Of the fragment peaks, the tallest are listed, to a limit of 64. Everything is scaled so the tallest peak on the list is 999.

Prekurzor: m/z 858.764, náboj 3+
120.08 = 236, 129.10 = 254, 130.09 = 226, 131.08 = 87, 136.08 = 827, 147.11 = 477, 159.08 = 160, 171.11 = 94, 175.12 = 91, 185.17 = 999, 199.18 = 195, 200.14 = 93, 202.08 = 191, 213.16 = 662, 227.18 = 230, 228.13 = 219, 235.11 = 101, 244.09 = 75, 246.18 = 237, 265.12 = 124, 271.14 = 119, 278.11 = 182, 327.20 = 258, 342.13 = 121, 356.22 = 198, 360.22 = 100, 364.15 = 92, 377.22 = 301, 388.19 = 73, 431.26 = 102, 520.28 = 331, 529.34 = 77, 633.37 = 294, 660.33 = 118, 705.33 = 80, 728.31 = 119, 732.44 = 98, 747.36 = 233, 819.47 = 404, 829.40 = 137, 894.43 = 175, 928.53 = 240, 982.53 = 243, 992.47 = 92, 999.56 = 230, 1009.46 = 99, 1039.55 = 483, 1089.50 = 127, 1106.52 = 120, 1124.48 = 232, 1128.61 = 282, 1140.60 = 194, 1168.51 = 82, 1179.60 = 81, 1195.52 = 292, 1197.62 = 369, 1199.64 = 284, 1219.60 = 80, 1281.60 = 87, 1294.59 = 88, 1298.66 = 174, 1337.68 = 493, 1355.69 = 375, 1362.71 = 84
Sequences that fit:
* VLNSTGADAYNLGTGTGYSVLE[Methyl]MVK - 90%
PTMs: methylation on E22
Explained intensity: 69%
Protein: UDP-glucose 4-epimerase (galE, P55180)
Organism: Bacillus subtilis
Peak labels: 129.10 y_1-H2O+ | 130.09 y_1-NH3+ | 131.08 internal-TG-CO | 136.08 imm Y | 147.11 y_1+ | 159.08 internal-TG | 171.11 internal-LG | 185.17 a_2+ | 200.14 internal-LN-CO | 202.08 internal-NS | 213.16 b_2+ | 228.13 internal-LN | 235.11 internal-AY | 244.09 internal-GAD | 246.18 y_2+ | 278.11 internal-YN | 327.20 b_3+ | 356.22 internal-VLE[Methyl] | 377.22 y_3+ | 388.19 internal-LE[Methyl]M | 520.28 y_4+ | 633.37 y_5+ | 732.44 y_6+ | 819.47 y_7+ | 829.40 b_9+ | 982.53 y_8+ | 992.47 b_10+ | 1039.55 y_9+ | 1106.52 b_11+ | 1140.60 y_10+ | 1179.60 y_11-H2O+ | 1197.62 y_11+ | 1219.60 b_12+ | 1298.66 y_12+ | 1337.68 y_13-H2O+ | 1355.69 y_13+

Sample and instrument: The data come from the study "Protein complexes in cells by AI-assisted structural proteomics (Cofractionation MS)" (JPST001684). The specimen is from Bacillus subtilis subsp. subtilis str. 168. Digestion protease: trypsin. Data were collected on Q Exactive.